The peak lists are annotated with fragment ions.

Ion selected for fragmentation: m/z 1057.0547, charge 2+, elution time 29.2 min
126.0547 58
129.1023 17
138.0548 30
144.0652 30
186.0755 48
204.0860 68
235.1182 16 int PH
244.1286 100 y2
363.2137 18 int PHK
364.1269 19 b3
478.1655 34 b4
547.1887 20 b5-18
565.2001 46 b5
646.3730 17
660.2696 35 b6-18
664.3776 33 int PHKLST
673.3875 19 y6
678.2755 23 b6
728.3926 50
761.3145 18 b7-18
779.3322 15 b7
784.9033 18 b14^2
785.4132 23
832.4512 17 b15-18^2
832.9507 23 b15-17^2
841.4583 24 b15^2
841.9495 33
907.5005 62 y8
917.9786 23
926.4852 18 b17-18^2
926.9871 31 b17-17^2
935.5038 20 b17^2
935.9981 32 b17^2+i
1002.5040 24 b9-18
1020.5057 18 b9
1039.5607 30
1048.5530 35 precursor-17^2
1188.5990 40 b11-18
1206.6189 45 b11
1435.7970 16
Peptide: (-17.03)-QDHNSITKLSVPHKLSTPQ
P(correct): 0.99
Chemical formula: C92H149N27O30 | Calculated monoisotopic mass: 2112.0964 Da | Error: -0.7 ppm | Share of listed intensity explained: 64% | Cleavages seen: 11 of 18 | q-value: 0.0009 | Organism: Diaphorina citri

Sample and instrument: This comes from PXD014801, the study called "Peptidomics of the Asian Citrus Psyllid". The sample was sourced from Diaphorina citri. These peptides were analyzed without prior protease digestion. Measured on Orbitrap Fusion Lumos.